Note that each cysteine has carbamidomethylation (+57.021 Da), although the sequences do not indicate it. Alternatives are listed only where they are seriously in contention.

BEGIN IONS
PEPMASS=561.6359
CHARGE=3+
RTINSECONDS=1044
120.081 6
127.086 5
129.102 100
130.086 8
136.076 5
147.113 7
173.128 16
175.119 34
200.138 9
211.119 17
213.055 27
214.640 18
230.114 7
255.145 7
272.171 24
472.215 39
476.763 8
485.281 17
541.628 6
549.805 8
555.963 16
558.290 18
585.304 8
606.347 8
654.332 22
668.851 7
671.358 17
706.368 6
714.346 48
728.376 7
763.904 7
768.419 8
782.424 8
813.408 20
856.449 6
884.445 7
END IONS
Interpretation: AREDIEVAKNERPR, very high
Modified residues: none; Monoisotopic mass: 1681.8860 Da; Intensity explained: 60%; Bond coverage: 10 of 13; Species: Dreissena polymorpha; Neutral mass: 1681.886 Da
Labelled peaks: y_1 (175.119); y_2 (272.171); y_3++ (214.640); y_5 (671.358); y_8++ (485.281); y_9++ (549.805); y_10++ (606.347); y_12++ (728.376); b_4 (472.215); b_5 (585.304); b_6 (714.346); b_7 (813.408); b_8 (884.445); b_12++ (706.368); y_2-NH3 (255.145); y_5-NH3 (654.332); y_6-NH3 (782.424); b_2-NH3 (211.119); a_8 (856.449); prec-NH3+++ (555.963); AK internal (200.138)

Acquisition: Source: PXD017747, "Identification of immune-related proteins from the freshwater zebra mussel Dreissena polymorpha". organism=Dreissena polymorpha. Proteolytic enzyme: trypsin. The experiment used Q Exactive HF as its mass spectrometer.